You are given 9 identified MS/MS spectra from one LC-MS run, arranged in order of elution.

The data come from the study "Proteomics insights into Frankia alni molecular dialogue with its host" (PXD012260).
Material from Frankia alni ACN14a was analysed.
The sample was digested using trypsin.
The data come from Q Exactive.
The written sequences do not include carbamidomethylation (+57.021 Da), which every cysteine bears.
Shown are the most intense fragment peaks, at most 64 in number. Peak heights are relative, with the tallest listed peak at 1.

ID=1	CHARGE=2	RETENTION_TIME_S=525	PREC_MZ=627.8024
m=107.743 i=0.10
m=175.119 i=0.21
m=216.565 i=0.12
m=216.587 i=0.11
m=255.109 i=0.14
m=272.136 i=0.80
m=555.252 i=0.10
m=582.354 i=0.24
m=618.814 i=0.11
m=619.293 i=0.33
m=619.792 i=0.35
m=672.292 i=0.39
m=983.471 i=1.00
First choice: RDPGEYPHGAR 90%
Mods: none
Cleavages seen: 3 of 10
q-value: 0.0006
Peak identities: y(1) (175.119), b(2)-NH3 (255.109), b(2) (272.136), b(5) (555.252), precursor-NH3++ (619.293), precursor-NH3++ isotope (619.792), y(9) (983.471)

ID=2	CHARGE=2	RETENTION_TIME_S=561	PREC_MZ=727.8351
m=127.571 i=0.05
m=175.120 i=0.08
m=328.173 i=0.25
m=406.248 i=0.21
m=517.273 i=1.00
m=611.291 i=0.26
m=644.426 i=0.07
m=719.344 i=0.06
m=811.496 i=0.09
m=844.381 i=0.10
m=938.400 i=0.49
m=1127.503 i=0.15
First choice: GNRPADDPDGPSTR 90%
Mods: none
Cleavages seen: 4 of 13
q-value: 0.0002
Peak identities: y(1) (175.120), b(3) (328.173), y(5) (517.273), b(6) (611.291), y(8) (844.381), b(9) (938.400), y(11) (1127.503)

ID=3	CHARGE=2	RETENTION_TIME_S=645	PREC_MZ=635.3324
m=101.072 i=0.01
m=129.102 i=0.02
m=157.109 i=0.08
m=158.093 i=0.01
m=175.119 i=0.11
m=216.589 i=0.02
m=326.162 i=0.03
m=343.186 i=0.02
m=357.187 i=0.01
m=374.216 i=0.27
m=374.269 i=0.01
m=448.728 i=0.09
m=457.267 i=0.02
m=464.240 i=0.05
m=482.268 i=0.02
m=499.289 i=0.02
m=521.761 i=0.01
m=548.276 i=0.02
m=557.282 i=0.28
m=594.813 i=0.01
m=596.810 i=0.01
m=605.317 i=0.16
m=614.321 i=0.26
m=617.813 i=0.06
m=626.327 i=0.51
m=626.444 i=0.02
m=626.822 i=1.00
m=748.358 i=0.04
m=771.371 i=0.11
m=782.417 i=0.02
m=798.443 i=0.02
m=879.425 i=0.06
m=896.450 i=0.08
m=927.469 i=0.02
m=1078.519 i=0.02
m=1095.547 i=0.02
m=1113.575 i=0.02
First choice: WRRPGGADQAR 90%
Mods: none
Cleavages seen: 4 of 10
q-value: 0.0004
Peak identities: immonium Q (101.072), y(1)-H2O (157.109), y(1)-NH3 (158.093), y(1) (175.119), b(2)-NH3 (326.162), b(2) (343.186), y(3)-NH3 (357.187), y(3) (374.216), b(8)++ (448.728), y(9)++ (464.240), b(3)-NH3 (482.268), b(3) (499.289), b(10)++ (548.276), precursor-H2O++ (626.327), precursor-NH3++ (626.822), y(8) (771.371), b(8)-NH3 (879.425), b(8) (896.450), y(9) (927.469), b(10)-NH3 (1078.519), b(10) (1095.547)

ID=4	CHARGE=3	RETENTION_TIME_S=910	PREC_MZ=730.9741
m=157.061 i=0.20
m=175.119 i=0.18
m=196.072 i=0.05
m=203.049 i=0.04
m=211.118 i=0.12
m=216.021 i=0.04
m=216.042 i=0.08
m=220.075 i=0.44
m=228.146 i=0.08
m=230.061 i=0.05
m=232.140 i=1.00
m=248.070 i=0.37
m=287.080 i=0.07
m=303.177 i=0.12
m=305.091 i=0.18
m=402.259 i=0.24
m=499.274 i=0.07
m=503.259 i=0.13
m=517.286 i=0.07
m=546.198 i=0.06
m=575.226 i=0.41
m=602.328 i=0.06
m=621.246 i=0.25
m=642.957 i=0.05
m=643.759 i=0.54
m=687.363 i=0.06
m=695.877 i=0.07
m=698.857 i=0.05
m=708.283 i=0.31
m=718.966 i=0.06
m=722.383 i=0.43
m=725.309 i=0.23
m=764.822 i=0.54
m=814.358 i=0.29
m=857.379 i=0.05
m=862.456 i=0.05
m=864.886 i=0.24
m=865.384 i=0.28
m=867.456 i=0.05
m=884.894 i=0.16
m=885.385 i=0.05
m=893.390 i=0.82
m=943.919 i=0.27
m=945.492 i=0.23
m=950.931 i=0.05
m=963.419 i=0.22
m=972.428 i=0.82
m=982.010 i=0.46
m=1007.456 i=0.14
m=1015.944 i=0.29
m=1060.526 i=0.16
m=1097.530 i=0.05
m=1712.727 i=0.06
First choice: CSGTGTVIEHPCRDCGGDGR 99%
Mods: only the fixed ones
Cleavages seen: 13 of 19
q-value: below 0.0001
Peak identities: y(1) (175.119), a(2) (220.075), b(2)-H2O (230.061), y(2) (232.140), b(2) (248.070), b(3)-H2O (287.080), b(3) (305.091), b(6)-H2O (546.198), y(10)++ (575.226), y(6) (621.246), y(11)++ (643.759), y(12)++ (708.283), y(13)++ (764.822), y(14)++ (814.358), y(15)++ (864.886), y(15)++ isotope (865.384), y(16)++ (893.390), y(17)++ (943.919), y(18)-H2O++ (963.419), y(18)++ (972.428), y(19)++ (1015.944)

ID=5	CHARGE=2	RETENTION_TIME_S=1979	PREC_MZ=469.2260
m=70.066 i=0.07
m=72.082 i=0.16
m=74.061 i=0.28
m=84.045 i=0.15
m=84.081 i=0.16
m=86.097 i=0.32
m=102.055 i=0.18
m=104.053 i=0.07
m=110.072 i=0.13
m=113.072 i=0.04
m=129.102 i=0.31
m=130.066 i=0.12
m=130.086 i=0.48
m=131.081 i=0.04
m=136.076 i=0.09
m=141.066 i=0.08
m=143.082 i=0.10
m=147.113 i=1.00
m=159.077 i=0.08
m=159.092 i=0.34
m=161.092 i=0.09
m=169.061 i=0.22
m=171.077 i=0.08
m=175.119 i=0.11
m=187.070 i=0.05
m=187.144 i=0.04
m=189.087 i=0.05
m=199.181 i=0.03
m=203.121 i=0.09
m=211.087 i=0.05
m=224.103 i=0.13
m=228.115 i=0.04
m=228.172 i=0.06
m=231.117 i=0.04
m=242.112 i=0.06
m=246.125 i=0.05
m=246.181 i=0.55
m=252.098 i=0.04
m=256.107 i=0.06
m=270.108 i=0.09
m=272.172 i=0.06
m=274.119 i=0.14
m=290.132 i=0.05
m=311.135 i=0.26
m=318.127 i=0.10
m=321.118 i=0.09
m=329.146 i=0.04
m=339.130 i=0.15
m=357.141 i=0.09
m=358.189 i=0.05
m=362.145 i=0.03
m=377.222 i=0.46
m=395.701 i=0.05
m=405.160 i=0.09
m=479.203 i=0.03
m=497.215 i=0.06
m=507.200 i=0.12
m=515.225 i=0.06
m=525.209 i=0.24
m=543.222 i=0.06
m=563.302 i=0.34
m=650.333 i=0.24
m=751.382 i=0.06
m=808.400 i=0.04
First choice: EGTSWMVK 99%
Mods: none
Cleavages seen: 7 of 7
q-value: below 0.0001
Peak identities: immonium V (72.082), immonium T (74.061), immonium E-H2O (84.045), immonium K-NH3 (84.081), a(1) (102.055), immonium M (104.053), y(1)-H2O (129.102), y(1)-NH3 (130.086), y(1) (147.113), a(2) (159.077), immonium W (159.092), internal TS-CO (161.092), b(2)-H2O (169.061), internal TS-H2O (171.077), b(2) (187.070), internal TS (189.087), internal MV-CO (203.121), y(2)-H2O (228.172), internal MV (231.117), internal SW-CO (246.125), y(2) (246.181), internal SW-H2O (256.107), b(3)-H2O (270.108), internal SW (274.119), internal WM-CO (290.132), internal WM (318.127), b(4)-H2O (357.141), y(3) (377.222), y(7)-H2O++ (395.701), internal SWM (405.160), b(5)-H2O (543.222), y(4) (563.302), y(5) (650.333), y(6) (751.382), y(7) (808.400)

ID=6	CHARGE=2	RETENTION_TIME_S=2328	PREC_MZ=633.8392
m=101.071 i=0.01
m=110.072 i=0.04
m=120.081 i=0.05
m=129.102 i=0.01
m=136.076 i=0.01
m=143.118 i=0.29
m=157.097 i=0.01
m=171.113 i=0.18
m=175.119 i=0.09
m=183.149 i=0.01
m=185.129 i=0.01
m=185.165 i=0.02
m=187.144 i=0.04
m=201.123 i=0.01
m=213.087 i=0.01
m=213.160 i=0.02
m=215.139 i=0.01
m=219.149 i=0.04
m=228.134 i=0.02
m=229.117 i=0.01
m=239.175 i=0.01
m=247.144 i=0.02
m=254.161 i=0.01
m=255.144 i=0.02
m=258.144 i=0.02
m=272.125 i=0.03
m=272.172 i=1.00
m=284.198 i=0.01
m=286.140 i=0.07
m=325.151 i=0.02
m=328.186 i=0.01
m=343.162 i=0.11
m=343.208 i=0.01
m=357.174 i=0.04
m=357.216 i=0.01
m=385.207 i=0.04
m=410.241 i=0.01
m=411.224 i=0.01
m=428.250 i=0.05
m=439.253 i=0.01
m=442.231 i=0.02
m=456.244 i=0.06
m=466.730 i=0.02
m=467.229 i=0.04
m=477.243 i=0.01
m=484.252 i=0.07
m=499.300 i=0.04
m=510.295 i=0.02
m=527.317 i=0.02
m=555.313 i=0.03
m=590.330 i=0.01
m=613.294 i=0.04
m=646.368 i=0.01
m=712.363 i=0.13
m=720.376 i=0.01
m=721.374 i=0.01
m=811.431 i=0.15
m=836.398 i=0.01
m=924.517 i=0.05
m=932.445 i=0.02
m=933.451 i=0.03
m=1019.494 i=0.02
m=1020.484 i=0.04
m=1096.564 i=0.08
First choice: AVGDIVVEPDPR 99%
Mods: none
Cleavages seen: 9 of 11
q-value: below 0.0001
Peak identities: internal VG-CO (129.102), a(2) (143.118), internal VG (157.097), b(2) (171.113), y(1) (175.119), internal IV-CO (185.165), internal DI-CO (201.123), internal PD (213.087), internal IV (213.160), b(3) (228.134), internal DI (229.117), y(2)-H2O (254.161), y(2)-NH3 (255.144), internal VGD (272.125), y(2) (272.172), internal GDI (286.140), b(4)-H2O (325.151), internal DIV (328.186), b(4) (343.162), internal VGDI (385.207), a(5) (428.250), b(5) (456.244), y(4)-NH3 (467.229), y(4) (484.252), a(6) (527.317), b(6) (555.313), y(5) (613.294), y(6) (712.363), y(7) (811.431), y(8) (924.517), y(10) (1096.564)

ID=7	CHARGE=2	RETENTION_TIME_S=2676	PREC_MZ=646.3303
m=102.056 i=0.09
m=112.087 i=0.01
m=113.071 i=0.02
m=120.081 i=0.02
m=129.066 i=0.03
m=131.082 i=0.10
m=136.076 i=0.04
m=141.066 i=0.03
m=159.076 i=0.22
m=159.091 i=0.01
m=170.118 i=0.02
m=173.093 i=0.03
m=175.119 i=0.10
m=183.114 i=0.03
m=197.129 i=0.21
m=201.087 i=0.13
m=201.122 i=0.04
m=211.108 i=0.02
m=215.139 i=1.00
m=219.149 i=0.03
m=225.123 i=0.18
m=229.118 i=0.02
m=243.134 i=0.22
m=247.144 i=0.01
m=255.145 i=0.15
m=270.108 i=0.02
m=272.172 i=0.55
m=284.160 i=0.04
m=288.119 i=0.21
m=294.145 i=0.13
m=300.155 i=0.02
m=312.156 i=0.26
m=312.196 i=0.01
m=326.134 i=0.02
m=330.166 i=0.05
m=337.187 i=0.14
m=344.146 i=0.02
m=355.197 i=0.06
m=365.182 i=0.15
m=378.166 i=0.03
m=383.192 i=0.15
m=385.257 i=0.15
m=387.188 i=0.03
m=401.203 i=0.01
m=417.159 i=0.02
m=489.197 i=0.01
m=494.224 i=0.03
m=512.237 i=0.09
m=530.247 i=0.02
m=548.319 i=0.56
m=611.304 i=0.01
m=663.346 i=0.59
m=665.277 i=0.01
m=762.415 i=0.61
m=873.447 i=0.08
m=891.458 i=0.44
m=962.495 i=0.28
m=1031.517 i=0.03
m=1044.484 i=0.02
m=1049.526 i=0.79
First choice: ELSAEVDYIPR 99%
Mods: none
Cleavages seen: 9 of 10
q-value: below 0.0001
Peak identities: a(1) (102.056), immonium R-NH3 (112.087), internal SA-CO (131.082), immonium Y (136.076), internal SA-H2O (141.066), internal SA (159.076), internal AE-CO (173.093), y(1) (175.119), internal LS-H2O (183.114), internal AE (201.087), internal LS (201.122), internal EV-H2O (211.108), a(2) (215.139), b(2)-H2O (225.123), internal EV (229.118), b(2) (243.134), y(2)-NH3 (255.145), internal SAE-H2O (270.108), y(2) (272.172), internal SAE (288.119), internal AEV (300.155), b(3)-H2O (312.156), internal EVD-H2O (326.134), b(3) (330.166), internal EVD (344.146), internal VDY (378.166), b(4)-H2O (383.192), y(3) (385.257), internal SAEV (387.188), b(4) (401.203), b(5)-H2O (512.237), b(5) (530.247), y(4) (548.319), b(6)-H2O (611.304), y(5) (663.346), y(6) (762.415), y(7)-H2O (873.447), y(7) (891.458), y(8) (962.495), y(9)-H2O (1031.517), y(9) (1049.526)

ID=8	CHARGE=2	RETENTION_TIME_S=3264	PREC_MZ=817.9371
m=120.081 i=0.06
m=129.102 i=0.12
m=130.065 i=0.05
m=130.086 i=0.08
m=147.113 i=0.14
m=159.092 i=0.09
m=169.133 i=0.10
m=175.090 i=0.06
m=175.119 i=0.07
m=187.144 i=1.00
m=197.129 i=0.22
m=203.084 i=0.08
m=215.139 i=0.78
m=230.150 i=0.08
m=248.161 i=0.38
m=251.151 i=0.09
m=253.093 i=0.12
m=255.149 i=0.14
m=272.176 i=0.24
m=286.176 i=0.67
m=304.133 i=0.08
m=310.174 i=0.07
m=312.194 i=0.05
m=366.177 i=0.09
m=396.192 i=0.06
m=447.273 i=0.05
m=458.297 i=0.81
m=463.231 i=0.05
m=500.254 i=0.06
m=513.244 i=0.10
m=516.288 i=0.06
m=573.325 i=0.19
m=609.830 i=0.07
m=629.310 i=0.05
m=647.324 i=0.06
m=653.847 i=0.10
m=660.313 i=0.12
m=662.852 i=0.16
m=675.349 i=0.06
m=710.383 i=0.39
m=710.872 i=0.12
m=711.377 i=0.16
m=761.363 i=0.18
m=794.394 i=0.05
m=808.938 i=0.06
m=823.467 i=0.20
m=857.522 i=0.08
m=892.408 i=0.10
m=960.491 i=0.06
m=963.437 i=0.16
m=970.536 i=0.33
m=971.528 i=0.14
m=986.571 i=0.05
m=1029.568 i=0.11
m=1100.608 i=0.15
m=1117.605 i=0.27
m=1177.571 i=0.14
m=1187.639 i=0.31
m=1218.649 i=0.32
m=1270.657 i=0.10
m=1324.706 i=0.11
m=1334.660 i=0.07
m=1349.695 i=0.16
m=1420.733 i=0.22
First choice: TLAMTFFIHDPITK 99%
Mods: none
Cleavages seen: 11 of 13
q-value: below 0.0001
Peak identities: immonium F (120.081), y(1)-H2O (129.102), y(1)-NH3 (130.086), y(1) (147.113), internal AM-CO (175.090), a(2) (187.144), b(2)-H2O (197.129), internal AM (203.084), b(2) (215.139), y(2)-H2O (230.150), y(2) (248.161), internal IH (251.151), internal HD (253.093), b(3) (286.176), internal AMT (304.133), internal PIT (312.194), internal IHD (366.177), internal TFF (396.192), y(4) (458.297), internal IHDP (463.231), b(5)-H2O (500.254), internal FIHD (513.244), y(5) (573.325), y(10)++ (609.830), b(6)-H2O (647.324), y(11)++ (675.349), y(6) (710.383), y(12)++ (710.872), y(12)++ isotope (711.377), b(7)-H2O (794.394), y(7) (823.467), y(8) (970.536), y(9) (1117.605), b(10) (1177.571), y(10) (1218.649), y(11) (1349.695), y(12) (1420.733)

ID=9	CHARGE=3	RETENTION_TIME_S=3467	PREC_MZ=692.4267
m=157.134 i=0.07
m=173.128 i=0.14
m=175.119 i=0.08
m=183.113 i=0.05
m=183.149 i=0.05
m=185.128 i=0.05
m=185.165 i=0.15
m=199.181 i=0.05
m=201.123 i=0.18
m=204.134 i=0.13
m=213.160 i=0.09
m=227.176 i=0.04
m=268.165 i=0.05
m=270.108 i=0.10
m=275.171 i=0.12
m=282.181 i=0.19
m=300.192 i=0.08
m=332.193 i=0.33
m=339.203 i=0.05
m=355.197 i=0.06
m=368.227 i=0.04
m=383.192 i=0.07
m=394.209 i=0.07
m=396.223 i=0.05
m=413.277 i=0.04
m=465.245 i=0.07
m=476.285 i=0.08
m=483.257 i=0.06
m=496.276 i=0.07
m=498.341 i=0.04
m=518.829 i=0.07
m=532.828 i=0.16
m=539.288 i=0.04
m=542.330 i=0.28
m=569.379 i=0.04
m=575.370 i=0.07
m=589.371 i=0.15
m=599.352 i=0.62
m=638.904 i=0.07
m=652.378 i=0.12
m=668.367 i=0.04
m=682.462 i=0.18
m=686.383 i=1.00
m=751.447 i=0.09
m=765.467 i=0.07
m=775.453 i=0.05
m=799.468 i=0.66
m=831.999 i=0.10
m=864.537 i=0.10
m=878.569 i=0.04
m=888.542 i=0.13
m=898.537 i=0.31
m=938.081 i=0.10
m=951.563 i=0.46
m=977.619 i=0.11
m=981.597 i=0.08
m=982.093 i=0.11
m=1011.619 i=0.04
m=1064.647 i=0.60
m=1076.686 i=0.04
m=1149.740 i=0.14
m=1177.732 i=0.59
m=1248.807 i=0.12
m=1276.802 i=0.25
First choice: LSVLLRPGDLLVLSGPLGAGK 99%
Mods: none
Cleavages seen: 16 of 20
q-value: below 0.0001
Peak identities: a(2) (173.128), b(2)-H2O (183.113), internal VL-CO (185.165), internal LL-CO (199.181), b(2) (201.123), y(2) (204.134), internal VL (213.160), internal LL (227.176), internal GPL (268.165), internal PGD (270.108), y(3) (275.171), b(3)-H2O (282.181), b(3) (300.192), y(4) (332.193), internal PLGA (339.203), internal LSGP (355.197), internal PGDL (383.192), internal PLGAG (396.223), b(4) (413.277), b(9)++ (476.285), internal PGDLL (496.276), b(10)++ (532.828), y(6) (542.330), b(11)++ (589.371), y(7) (599.352), b(12)++ (638.904), y(8)-H2O (668.367), b(6) (682.462), y(8) (686.383), y(16)++ (775.453), y(9) (799.468), y(17)++ (831.999), y(18)++ (888.542), y(10) (898.537), y(19)++ (938.081), b(9) (951.563), y(20)++ (981.597), y(20)++ isotope (982.093), y(11) (1011.619), b(10) (1064.647), a(11) (1149.740), b(11) (1177.732), a(12) (1248.807), b(12) (1276.802)